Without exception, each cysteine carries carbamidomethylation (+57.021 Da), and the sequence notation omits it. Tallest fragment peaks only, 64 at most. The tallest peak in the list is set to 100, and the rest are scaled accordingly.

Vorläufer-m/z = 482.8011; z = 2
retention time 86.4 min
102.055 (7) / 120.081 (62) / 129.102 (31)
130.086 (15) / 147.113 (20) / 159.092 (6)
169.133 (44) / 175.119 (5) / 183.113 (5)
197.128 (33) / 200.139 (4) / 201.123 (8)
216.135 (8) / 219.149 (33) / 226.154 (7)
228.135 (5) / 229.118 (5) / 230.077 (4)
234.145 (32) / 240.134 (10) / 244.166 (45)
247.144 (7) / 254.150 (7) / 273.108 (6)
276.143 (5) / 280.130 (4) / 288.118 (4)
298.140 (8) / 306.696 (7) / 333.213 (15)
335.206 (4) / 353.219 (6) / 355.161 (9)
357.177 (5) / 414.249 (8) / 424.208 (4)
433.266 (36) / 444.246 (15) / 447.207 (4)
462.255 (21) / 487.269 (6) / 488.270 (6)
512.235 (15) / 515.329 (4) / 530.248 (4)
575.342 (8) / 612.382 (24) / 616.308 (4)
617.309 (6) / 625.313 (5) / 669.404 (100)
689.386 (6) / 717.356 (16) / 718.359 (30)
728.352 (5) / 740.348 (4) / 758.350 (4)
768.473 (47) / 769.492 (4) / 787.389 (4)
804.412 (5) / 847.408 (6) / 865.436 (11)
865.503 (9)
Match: VPVGPGLLGR [very high, 99%]
Modified residues: none
Chemical formula: C44H77N13O11
Calculated mass: 963.5866 Da
Cleavages seen: 6 of 9
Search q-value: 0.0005
Organism: Saccharomyces cerevisiae
Specificity: one end was not made by the enzyme
Order taken from the database: G6-G9
Fragment ions: y1 175.12, y5 515.33, y6 612.38, y6^2 306.70, y7 669.40, y7^2 335.21, y8 768.47, y9^2 433.27, b2 197.13, b4 353.22, a2 169.13, internal PVG 254.15

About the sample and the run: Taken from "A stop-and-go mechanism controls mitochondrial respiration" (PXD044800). The sample material stems from Saccharomyces cerevisiae. Enzyme: trypsin. The data come from Orbitrap Exploris 480.